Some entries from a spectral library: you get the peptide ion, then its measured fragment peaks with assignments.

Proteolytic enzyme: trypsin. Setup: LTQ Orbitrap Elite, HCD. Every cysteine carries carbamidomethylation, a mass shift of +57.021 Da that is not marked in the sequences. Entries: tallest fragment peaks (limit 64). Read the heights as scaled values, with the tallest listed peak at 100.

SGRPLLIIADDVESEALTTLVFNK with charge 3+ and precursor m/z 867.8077
<pre>
[102.055,29] Imm-E,
[110.072,29],
[120.081,19] Imm-F,
[129.103,21] y1-18,
[147.113,20] y1,
[261.157,29] y2,
[272.173,22],
[302.099,24] internal-ADD,
[408.224,42] y3,
[423.240,14],
[425.777,19] b8^2+,
[426.281,20] b8^2+ M+1,
[507.292,18] y4,
[576.327,22] b11^2+,
[624.384,30] b6,
[625.541,18],
[737.469,67] b7,
[797.430,16],
[822.473,30] y7,
[850.548,34] b8,
[1006.588,25] y9,
[1036.611,26] b10,
[1151.647,100] b11,
[1222.691,18] y11,
[1250.728,18] b12,
[1352.711,24],
[1742.254,19]
</pre>
Probability correct: 0.99

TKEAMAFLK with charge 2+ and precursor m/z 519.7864
<pre>
[104.053,3] Imm-M,
[110.071,2],
[120.081,6] Imm-F,
[129.102,100] y1-18,
[130.086,10] y1-17,
[133.043,2],
[136.076,9],
[142.123,2],
[146.063,2],
[147.113,20] y1,
[173.092,3] internal-EA-28,
[175.119,4],
[185.129,3],
[187.144,6],
[195.113,3],
[197.129,4],
[201.087,6] internal-EA,
[203.085,3] internal-AM,
[212.139,5] b2-18,
[213.124,4] b2-17,
[215.139,4],
[219.113,3] internal-AF,
[230.150,10] b2,
[260.197,11] y2,
[274.123,5] internal-AMA,
[286.140,4],
[310.177,2],
[314.118,4] internal-EAM-18,
[332.128,6] internal-EAM,
[341.183,3] b3-18,
[347.169,4],
[350.154,4] internal-MAF,
[359.193,7] b3,
[385.155,4],
[403.164,10] internal-EAMA,
[407.266,9] y3,
[419.192,3],
[421.190,4] internal-AMAF,
[460.750,3] y8-17^2+,
[469.262,7] y8^2+,
[478.302,7] y4,
[511.251,5],
[522.239,5],
[533.247,9],
[534.257,2],
[550.232,5],
[575.304,3],
[604.285,7],
[609.344,7] y5,
[624.333,4],
[632.307,3] b6,
[678.330,3],
[680.380,17] y6,
[703.395,3],
[709.366,2],
[753.377,4],
[764.310,3],
[779.384,3] b7,
[791.414,7] y7-18,
[809.423,40] y7,
[824.415,7],
[866.465,2],
[925.460,4],
[937.522,2] y8
</pre>
Probability correct: 0.99

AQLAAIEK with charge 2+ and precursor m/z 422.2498
<pre>
[101.071,3] Imm-Q,
[102.055,3] Imm-E,
[120.081,8],
[129.103,16] y1-18,
[130.086,9] y1-17,
[136.076,5],
[141.065,3],
[143.081,3] internal-AA,
[147.113,24] y1,
[155.082,10],
[157.134,10] internal-LA-28,
[159.076,5],
[166.050,23],
[172.108,12] a2,
[175.119,5],
[183.077,57] b2-17,
[185.129,27] internal-LA,
[187.072,3],
[197.129,9],
[200.103,100] b2,
[201.124,6],
[211.144,3],
[214.155,3],
[215.139,3] internal-IE-28,
[240.134,11],
[243.134,7] internal-IE,
[256.166,62] internal-LAA,
[258.145,37] y2-18,
[266.161,3] y5^2+,
[268.166,6],
[276.156,54] y2,
[296.161,12] b3-17,
[313.187,7] b3,
[314.171,6] internal-AIE,
[339.201,5],
[341.255,16],
[357.214,3],
[366.214,3] b4-18,
[367.198,19] b4-17,
[369.250,7] internal-LAAI,
[376.195,2],
[377.727,27] y7-18^2+,
[384.226,3] b4,
[385.208,12] internal-AAIE,
[389.240,29] y3,
[405.224,9],
[409.232,3],
[452.289,5],
[460.277,36] y4,
[470.297,3],
[479.297,3],
[480.279,5],
[498.291,5],
[513.304,3] y5-18,
[521.286,3],
[531.314,61] y5,
[538.263,2],
[608.342,3],
[644.398,100] y6,
[685.330,2],
[721.360,4],
[755.430,34] y7-17,
[772.452,4] y7,
[836.400,5]
</pre>
Probability correct: 0.99